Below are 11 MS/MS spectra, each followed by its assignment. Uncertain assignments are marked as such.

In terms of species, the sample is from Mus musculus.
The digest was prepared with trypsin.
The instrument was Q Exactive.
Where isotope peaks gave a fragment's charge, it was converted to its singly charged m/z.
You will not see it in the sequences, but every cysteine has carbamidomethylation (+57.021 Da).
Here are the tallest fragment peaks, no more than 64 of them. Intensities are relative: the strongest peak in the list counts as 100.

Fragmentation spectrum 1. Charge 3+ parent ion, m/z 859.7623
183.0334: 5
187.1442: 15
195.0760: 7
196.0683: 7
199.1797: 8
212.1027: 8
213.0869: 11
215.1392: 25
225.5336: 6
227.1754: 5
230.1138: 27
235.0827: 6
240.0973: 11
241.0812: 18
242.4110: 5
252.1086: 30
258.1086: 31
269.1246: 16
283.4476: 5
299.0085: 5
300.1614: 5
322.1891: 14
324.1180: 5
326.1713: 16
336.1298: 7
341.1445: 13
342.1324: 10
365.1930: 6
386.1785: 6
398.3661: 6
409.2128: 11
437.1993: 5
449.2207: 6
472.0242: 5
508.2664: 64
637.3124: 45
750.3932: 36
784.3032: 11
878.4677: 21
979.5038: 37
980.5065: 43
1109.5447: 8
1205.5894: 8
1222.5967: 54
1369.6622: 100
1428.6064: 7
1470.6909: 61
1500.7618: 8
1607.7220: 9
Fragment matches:
mz,ion
1369.6622,y10
508.2664,y3
1470.6909,y11
1222.5967,y9
637.3124,y4
980.5065,y7 iso1
979.5038,y7
750.3932,y5
258.1086,internal QE
252.1086,internal NH
230.1138,internal TQ
215.1392,internal TI
878.4677,y6
269.1246,b3-H2O
187.1442,internal TI-CO
322.1891,y2
240.0973,internal QE-H2O
199.1797,internal IL-CO
212.1027,internal TQ-H2O
365.1930,internal LNH
227.1754,internal IL
Assignment: GTQETILLNHTFNETQIEWFR 90%
Calculated monoisotopic mass: 2576.2660 Da | Precursor mass error: -0.3 ppm | Bond coverage: 9 of 20 | Observed mass: 2576.265 Da | Peptide ends: one end was not made by the enzyme

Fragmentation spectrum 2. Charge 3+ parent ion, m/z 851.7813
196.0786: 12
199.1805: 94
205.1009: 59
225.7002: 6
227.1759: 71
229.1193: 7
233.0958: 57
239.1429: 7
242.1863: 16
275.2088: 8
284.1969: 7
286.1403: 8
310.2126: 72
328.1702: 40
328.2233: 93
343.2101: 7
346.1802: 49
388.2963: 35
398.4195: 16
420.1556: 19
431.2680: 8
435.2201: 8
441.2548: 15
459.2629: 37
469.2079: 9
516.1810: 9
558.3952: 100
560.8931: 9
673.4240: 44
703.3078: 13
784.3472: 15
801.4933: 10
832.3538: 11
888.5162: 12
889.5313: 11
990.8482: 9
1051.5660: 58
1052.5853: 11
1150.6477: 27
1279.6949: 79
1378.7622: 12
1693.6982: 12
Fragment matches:
mz,ion
558.3952,y5
199.1805,a2
328.2233,b3
1279.6949,y12
310.2126,b3-H2O
227.1759,b2
205.1009,internal TM-CO
1051.5660,y10
233.0958,internal TM
346.1802,internal ITM
673.4240,y6
328.1702,internal ITM-H2O
459.2629,b4
388.2963,y3
1150.6477,y11
420.1556,internal SM[+15.9949]NA
242.1863,internal LK
441.2548,b4-H2O
888.5162,y9
1378.7622,y13
801.4933,y8
431.2680,a4
275.2088,y2
286.1403,internal N[+0.9840]GI
229.1193,internal VE
284.1969,internal GIL
Assignment: IITMLPSSM[+15.9949]NAVEVYSGAN[+0.9840]GILKK 98%
Calculated monoisotopic mass: 2552.3230 Da | Precursor mass error: -0.4 ppm | Bond coverage: 13 of 23 | Observed mass: 2552.322 Da

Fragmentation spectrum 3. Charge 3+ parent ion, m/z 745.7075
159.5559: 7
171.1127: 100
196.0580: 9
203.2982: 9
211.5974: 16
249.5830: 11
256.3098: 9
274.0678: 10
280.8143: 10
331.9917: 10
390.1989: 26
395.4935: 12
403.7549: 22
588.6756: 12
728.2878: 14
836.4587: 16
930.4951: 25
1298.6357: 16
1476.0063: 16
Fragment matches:
mz,ion
171.1127,b2
1298.6357,b11
Assignment: GISARHHHLCEIGTKFN[+0.9840]EK 45% / anything else 55%
Observed mass: 2234.101 Da

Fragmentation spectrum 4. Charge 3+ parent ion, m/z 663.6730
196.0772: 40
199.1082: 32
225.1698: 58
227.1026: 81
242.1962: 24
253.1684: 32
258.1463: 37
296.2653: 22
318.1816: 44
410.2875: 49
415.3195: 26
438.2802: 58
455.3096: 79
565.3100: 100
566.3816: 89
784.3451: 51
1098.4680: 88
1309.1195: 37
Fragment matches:
mz,ion
565.3100,y4
566.3816,b5
1098.4680,y9
227.1026,internal PE
438.2802,b4
410.2875,a4
199.1082,internal PE-CO
253.1684,b2-NH3
242.1962,a2
Assignment: RLPAKPEVSSDEDVQYR 85% / anything else 15%
Calculated monoisotopic mass: 1987.9963 Da | Precursor mass error: +0.4 ppm | Bond coverage: 4 of 16 | Observed mass: 1987.997 Da | Peptide ends: one end was not made by the enzyme

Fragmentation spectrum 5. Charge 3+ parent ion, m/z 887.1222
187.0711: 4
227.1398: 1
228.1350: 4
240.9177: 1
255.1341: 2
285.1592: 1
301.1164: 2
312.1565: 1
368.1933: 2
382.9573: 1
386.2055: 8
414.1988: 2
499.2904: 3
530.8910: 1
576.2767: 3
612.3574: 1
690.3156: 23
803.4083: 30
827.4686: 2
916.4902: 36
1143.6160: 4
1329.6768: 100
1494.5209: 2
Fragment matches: none made
Assignment: no reliable match
Observed mass: 2658.345 Da

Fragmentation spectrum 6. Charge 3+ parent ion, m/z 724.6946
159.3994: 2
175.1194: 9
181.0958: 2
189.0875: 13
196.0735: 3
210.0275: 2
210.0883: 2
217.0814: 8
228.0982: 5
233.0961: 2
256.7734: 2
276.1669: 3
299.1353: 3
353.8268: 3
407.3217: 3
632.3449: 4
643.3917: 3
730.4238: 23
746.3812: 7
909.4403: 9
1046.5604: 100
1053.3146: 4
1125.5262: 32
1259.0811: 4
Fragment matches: none made
Assignment: not identified
Observed mass: 2171.062 Da

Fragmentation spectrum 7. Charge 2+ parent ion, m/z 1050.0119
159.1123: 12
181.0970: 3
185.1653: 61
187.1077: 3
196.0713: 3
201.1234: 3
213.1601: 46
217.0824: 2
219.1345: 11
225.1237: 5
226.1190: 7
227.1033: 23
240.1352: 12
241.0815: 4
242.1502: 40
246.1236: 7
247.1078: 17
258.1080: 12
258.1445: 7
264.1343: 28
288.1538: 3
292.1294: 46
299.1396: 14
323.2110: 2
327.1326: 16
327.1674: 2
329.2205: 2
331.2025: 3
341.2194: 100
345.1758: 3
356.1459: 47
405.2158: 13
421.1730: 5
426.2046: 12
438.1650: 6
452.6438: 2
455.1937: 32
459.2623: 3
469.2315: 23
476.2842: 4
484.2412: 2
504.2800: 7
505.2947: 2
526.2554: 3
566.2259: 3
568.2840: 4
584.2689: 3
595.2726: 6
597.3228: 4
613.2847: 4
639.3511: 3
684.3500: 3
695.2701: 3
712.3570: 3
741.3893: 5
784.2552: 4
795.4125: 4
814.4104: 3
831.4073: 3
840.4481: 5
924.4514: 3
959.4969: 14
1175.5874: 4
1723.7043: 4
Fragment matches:
mz,ion
341.2194,b3
185.1653,a2
356.1459,internal PEE
213.1601,b2
455.1937,internal QYY
469.2315,internal PEEL
959.4969,y9
405.2158,internal LQY
240.1352,internal LGS-H2O
219.1345,y2
504.2800,b4
258.1445,internal LGS
421.1730,internal YQE
1175.5874,y11
476.2842,a4
613.2847,internal PEELGS
795.4125,b6
526.2554,internal PEELG
201.1234,y2-H2O
288.1538,y3-H2O
831.4073,y8
345.1758,y4-H2O
924.4514,b7
323.2110,b3-H2O
484.2412,internal EKPE
Assignment: VLQYYQESEKPEELGSVT 90%
Calculated monoisotopic mass: 2098.0106 Da | Precursor mass error: -0.7 ppm | Bond coverage: 8 of 17 | Observed mass: 2098.009 Da | Peptide ends: one end was not made by the enzyme

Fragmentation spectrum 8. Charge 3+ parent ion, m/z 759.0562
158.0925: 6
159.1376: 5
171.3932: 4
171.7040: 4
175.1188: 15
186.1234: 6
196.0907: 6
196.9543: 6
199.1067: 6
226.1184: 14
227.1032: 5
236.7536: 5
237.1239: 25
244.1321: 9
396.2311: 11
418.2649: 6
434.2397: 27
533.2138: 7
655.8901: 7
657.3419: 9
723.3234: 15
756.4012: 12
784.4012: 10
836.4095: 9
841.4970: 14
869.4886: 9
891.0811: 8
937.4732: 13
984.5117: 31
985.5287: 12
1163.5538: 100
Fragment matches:
mz,ion
1163.5538,y11
984.5117,b9
434.2397,y4
723.3234,y7
175.1188,y1
937.4732,y9
756.4012,b7
869.4886,b8
836.4095,y8
657.3419,b6
158.0925,y1-NH3
199.1067,internal PE-CO
227.1032,internal PE
Assignment: REATQAVLDKPETLSSDASTR 99%
Calculated monoisotopic mass: 2274.1452 Da | Precursor mass error: +0.7 ppm | Bond coverage: 10 of 20 | Observed mass: 2274.147 Da | Peptide ends: one end was not made by the enzyme

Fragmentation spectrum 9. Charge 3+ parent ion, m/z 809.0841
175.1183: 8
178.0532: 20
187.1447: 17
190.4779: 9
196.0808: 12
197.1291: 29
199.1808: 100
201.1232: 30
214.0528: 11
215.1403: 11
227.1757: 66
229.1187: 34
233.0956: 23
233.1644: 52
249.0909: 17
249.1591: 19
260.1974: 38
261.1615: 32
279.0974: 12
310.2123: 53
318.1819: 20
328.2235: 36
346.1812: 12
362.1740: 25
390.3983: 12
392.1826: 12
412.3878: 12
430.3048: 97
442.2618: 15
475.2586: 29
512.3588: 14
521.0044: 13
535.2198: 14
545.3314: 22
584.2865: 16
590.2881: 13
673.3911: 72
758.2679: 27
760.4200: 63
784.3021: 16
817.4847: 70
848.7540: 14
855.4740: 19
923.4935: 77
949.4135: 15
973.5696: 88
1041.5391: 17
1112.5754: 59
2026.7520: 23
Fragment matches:
mz,ion
199.1808,a2
430.3048,y4
923.4935,y9
673.3911,y7
227.1757,b2
760.4200,y8
310.2123,b3-H2O
260.1974,y2
328.2235,b3
229.1187,internal VE
201.1232,internal VE-CO
197.1291,internal IT-H2O
475.2586,b4
362.1740,internal ITM[+15.9949]
545.3314,y5
249.0909,internal TM[+15.9949]
187.1447,y3^2+
392.1826,internal EVY
215.1403,internal IT
Assignment: IITM[+15.9949]LPSSMNAVEVYSGAN[+0.9840]GILK 75% / IITMLPSSM[+15.9949]NAVEVYSGAN[+0.9840]GILK 15%
These differ only in where the modification sits.
Observed mass: 2424.230 Da

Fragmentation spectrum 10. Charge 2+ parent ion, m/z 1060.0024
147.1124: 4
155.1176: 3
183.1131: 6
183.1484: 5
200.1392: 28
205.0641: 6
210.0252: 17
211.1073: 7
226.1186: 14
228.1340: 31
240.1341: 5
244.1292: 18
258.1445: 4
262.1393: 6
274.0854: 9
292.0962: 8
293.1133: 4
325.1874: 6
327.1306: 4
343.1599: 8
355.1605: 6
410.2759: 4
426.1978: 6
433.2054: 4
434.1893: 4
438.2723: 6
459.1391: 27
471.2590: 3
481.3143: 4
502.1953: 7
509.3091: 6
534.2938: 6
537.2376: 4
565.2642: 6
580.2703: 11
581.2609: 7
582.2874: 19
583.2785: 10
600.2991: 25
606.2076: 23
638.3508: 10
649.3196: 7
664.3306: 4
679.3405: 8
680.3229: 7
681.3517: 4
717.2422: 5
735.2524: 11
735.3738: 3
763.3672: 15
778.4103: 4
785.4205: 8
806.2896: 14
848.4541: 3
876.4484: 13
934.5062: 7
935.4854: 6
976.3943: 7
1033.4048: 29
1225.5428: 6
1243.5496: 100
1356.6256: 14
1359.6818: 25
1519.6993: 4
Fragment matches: none made
Assignment: unassigned
Observed mass: 2117.990 Da

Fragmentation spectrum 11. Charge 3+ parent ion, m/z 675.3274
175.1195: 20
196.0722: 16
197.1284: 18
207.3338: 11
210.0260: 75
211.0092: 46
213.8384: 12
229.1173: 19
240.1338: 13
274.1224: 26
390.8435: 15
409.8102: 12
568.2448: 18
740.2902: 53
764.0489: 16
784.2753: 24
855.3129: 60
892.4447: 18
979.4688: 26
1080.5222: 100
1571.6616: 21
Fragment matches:
mz,ion
855.3129,y7
740.2902,y6
175.1195,y1
568.2448,y4
Assignment: IKVEKPVVEM[+15.9949]DGDEM[+31.9898]TR 35% / anything else 65%
Observed mass: 2022.960 Da